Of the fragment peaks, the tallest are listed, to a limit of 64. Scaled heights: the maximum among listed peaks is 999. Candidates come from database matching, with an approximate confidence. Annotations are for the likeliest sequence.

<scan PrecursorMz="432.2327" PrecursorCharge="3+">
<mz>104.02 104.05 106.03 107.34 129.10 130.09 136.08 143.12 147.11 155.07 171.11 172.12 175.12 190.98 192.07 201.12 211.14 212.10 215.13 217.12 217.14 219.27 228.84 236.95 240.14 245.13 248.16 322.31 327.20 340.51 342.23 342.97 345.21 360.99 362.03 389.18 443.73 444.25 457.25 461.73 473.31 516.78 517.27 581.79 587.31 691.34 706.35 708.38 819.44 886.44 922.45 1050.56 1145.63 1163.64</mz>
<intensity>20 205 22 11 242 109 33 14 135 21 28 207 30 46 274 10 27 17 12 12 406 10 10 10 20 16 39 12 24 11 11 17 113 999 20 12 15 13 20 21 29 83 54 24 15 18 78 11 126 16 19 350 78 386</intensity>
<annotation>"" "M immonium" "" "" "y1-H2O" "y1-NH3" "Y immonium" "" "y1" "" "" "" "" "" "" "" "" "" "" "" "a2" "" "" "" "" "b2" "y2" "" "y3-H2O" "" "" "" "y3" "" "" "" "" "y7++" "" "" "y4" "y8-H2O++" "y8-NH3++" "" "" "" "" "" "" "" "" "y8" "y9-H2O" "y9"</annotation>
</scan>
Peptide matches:
  MIYREEKPTK | secure
Modified residues: none
Chemical formula: C57H95N15O17S
Theoretical neutral mass: 1293.6751 Da
Precursor error: +0.9 ppm
Share of listed intensity explained: 51%
Backbone bonds with an ion: 7 of 9
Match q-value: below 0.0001
Taxon: Bacillus subtilis
Order not shown by the fragments: R4-E6

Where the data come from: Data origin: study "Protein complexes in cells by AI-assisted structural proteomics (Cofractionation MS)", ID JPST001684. Organism of origin: Bacillus subtilis subsp. subtilis str. 168. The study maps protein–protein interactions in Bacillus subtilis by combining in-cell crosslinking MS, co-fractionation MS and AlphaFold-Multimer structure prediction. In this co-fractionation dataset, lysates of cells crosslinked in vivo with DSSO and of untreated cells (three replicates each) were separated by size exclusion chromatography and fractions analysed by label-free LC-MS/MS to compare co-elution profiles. The sample: strain: 168. Peptides were generated by digestion with trypsin. What were the spectra measured on? Q Exactive.